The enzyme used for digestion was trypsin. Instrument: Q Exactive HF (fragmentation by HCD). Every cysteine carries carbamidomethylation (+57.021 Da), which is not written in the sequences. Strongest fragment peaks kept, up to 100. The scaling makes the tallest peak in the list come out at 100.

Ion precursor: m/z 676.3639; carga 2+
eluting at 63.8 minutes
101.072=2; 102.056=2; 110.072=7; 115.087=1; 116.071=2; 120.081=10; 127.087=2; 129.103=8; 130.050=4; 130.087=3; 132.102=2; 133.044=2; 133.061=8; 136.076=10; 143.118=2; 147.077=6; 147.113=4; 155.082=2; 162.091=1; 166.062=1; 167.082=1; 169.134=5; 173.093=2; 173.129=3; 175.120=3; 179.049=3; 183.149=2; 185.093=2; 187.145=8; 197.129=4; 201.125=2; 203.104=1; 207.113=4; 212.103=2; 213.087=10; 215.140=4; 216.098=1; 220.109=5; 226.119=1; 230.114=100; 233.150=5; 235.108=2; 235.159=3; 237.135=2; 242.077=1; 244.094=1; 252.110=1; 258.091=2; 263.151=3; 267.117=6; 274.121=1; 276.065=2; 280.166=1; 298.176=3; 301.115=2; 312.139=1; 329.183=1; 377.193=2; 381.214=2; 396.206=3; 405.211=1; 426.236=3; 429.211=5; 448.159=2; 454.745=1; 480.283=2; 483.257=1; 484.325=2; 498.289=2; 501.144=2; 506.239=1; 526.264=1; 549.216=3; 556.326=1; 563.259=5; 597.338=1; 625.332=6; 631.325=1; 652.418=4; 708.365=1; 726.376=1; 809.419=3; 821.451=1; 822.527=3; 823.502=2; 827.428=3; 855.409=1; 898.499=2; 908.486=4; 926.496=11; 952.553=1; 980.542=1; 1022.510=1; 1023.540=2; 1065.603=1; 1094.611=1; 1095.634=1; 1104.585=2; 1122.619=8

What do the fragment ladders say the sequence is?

The precursor m/z of 676.3639 at charge 2+ translates to a neutral mass of 1350.713 Da.

y series | from C-terminus | start H2O + H+ (19.018):
y1 133.061: +114.043 = N
y2 230.114: +97.053 = P
y3 329.183: +99.069 = V
y4 426.236: +97.053 = P
Mass difference, last y ion to MH+: 925.48 = an unread stretch

Starting from a proton (1.007), the b series reads from the N-terminus:
b ion 429.211: +428.204 = an unread stretch
b ion 526.264: +97.053 = P
b ion 625.332: +99.068 = V
b ion 726.376: +101.044 = T
b ion 827.428: +101.052 = T
b ion 926.496: +99.068 = V
b ion 1122.619: +196.123 = a gap that may be P + V (this step gives no order)
Last b -> MH+ - H2O (whole peptide): 211.09 = a gap that may be N + P (this step gives no order)

So far the sequence reads (428.204 Da)PVTTVPVPN, with masses in place of the unread parts.

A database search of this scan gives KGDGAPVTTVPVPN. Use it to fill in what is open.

428.204 = KGDGA (calculated 428.202)
Total: 1350.714 Da calculated, 1350.713 Da from the precursor.

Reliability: 0.99
Matched peaks: 133.061 y1, 169.134 int(PV-CO), 173.129 int(VT-CO), 185.093 int(TT-H2O), 197.129 int(PV), 201.125 int(VT), 203.104 int(TT), 212.103 y2-H2O, 213.087 y2-NH3, 226.119 int(GAP), 230.114 y2, 244.094 int(DGA), 280.166 int(PVT-H2O), 298.176 int(PVT), 301.115 int(GDGA), 329.183 y3, 405.211 b9-H2O++, 426.236 y4, 429.211 b5, 454.745 b10-H2O++, 526.264 b6, 597.338 a7, 625.332 b7, 708.365 b8-H2O, 726.376 b8, 809.419 b9-H2O, 827.428 b9, 898.499 a10, 908.486 b10-H2O, 926.496 b10, 1122.619 b12